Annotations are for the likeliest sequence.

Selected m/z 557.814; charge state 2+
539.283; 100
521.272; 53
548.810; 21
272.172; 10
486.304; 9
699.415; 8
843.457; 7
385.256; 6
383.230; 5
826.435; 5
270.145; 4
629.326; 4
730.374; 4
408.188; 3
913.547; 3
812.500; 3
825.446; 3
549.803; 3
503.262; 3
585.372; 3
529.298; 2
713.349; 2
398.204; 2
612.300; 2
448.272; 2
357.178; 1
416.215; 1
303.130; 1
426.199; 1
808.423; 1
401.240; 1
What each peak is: 272.172 = y(2)+ +PR, 385.256 = y(3)+ +L, 486.304 = y(4)+ +T, 585.372 = y(5)+ +V, 699.415 = y(6)+ +N, 812.500 = y(7)+ +L, 913.547 = y(8)+ +T, 303.130 = b(3)+ +SNT, 416.215 = b(4)+ +L, 629.326 = b(6)+ +NV, 730.374 = b(7)+ +T, 843.457 = b(8)+ +L, 448.272 = y(8)-H2O++, 398.204 = b(4)-H2O+, 612.300 = b(6)-NH3+, 713.349 = b(7)-NH3+, 825.446 = b(8)-H2O+, 826.435 = b(8)-NH3+, 548.810 = precursor-H2O++
Top candidate: SNTLNVTLPR (secure, 99%)
Modified residues: none
Cleavages seen: 7 of 9
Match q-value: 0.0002
Neutral mass: 1113.613 Da
Residues the ladder does not order: S1-N2, P9-R10

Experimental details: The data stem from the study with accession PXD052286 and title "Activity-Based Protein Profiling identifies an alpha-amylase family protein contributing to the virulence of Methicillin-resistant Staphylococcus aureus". The sample analysed here came from Staphylococcus aureus. The sample: strain: USA300 JE2; material: cells; medium: tryptic soy agar with 100 mM MgCl2; time: 24 h growth; extract: streptavidin enrichment of probe-labelled proteins. Cleavage enzyme: trypsin. Which instrument and fragmentation? LTQ Orbitrap and CID.